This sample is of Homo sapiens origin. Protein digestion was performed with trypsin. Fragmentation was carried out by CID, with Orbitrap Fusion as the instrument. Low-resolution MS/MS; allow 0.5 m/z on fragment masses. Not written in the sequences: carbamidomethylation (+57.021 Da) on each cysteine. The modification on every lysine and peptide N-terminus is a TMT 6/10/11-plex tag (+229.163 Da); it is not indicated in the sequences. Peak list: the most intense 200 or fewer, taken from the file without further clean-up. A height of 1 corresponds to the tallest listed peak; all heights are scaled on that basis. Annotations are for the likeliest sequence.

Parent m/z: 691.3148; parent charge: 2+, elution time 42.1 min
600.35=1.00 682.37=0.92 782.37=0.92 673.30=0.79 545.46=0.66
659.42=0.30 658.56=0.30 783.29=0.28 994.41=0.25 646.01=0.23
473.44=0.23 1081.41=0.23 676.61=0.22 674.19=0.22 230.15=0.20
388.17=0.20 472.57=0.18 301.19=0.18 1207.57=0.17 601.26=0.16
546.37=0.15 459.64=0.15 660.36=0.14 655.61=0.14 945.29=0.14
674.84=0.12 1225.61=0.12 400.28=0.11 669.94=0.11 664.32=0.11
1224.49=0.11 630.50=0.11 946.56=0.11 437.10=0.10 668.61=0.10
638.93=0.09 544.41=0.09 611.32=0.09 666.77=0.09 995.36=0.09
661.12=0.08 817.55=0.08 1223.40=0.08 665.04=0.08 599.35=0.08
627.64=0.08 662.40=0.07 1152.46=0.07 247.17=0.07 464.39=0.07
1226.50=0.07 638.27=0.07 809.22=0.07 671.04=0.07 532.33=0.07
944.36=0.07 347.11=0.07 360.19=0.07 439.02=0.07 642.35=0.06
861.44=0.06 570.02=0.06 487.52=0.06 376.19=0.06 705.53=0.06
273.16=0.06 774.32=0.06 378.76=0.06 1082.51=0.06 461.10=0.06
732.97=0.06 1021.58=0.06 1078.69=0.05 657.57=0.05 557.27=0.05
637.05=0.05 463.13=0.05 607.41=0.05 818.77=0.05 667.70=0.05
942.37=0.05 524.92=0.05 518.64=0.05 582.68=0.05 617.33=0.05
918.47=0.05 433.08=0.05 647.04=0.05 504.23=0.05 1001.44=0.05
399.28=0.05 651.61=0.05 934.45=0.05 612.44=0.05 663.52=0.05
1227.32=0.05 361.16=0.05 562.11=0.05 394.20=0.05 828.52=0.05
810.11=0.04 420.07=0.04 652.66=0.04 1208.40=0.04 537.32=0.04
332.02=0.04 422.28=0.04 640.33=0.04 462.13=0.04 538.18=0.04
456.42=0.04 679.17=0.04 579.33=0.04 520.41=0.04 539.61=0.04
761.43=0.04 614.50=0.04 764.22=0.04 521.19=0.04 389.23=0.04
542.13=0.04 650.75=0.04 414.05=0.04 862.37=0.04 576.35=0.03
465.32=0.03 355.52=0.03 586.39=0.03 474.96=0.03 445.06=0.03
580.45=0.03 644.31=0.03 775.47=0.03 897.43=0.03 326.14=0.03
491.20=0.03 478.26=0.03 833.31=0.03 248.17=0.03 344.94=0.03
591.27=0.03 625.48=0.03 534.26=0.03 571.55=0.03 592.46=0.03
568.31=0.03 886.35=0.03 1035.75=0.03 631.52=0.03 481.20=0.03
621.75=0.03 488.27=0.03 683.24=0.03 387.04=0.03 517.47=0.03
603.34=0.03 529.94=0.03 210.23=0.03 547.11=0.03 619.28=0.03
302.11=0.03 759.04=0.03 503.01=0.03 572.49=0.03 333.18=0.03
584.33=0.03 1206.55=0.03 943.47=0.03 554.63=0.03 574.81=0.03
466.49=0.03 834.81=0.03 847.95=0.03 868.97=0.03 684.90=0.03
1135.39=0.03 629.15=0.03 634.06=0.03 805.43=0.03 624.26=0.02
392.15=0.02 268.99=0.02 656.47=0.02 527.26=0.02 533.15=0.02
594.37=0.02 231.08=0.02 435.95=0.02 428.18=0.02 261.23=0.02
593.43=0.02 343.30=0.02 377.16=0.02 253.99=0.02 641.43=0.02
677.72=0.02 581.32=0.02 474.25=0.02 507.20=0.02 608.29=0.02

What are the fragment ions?
y7 (782.37); y9 (994.41); y10 (1081.41); b1 (301.19); b2 (388.17); b4 (600.35); b7 (861.44); b10 (1207.57); a5 (659.42); prec-18^2+ (682.37); b2 isotope (389.23); b4 isotope (601.26); y7 isotope (783.29); b7 isotope (862.37); y9 isotope (995.36); y10 isotope (1082.51); b10 isotope (1208.40)

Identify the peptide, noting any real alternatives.
ASPDSSSCGER - 0.99

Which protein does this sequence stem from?
Leucine zipper putative tumor suppressor 2 (LZTS2, Q9BRK4), residues 300 to 310.

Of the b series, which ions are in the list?
b1, b2, b4, b7 and b10.

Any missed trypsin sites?
It has none.

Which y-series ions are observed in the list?
y7, y9 and y10.